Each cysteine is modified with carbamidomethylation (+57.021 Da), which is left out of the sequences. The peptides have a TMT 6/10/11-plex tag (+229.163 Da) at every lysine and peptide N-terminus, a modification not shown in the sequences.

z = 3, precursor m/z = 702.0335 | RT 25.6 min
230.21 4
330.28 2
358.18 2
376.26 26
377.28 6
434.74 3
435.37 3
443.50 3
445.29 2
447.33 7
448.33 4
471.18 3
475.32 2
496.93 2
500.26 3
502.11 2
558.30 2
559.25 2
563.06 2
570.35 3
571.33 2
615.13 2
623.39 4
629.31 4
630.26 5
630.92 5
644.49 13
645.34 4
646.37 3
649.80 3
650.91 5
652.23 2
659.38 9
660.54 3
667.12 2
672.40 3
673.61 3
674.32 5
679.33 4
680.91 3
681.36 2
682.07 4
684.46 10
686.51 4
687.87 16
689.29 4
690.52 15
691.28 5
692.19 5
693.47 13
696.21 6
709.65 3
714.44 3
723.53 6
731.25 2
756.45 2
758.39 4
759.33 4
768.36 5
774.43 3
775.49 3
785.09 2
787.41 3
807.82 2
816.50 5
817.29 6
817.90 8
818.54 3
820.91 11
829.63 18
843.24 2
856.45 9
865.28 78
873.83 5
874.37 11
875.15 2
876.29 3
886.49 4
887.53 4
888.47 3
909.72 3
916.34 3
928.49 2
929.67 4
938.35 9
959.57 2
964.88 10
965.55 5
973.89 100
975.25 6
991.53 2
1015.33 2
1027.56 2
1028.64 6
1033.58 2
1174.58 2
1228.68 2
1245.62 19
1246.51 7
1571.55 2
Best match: GAIVGMTGYGESAPADK and a sodium ion in place of a proton (+21.982 Da), position not fixed by the fragments (90%)
Observed mass: 2103.079 Da
Interpreted peaks:
358.18  b2
376.26  y1
377.28  y1 13C
570.35  b4
623.39  y10 2+
644.49  b11 2+
659.38  y4
660.54  y4 13C
687.87  b12 2+
758.39  b6
865.28  b16 2+
874.37  y15 2+
1245.62  y10
1246.51  y10 13C

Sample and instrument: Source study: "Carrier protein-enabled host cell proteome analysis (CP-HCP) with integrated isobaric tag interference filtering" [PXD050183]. Species sampled: Escherichia coli. Experimental condition: strain: DH5-alpha; material: cell lysate digest; medium: LB broth. Proteins were digested with trypsin. Fragmentation was carried out by CID, with Orbitrap Fusion as the instrument. The fragment scans are low resolution (about ±0.5 m/z).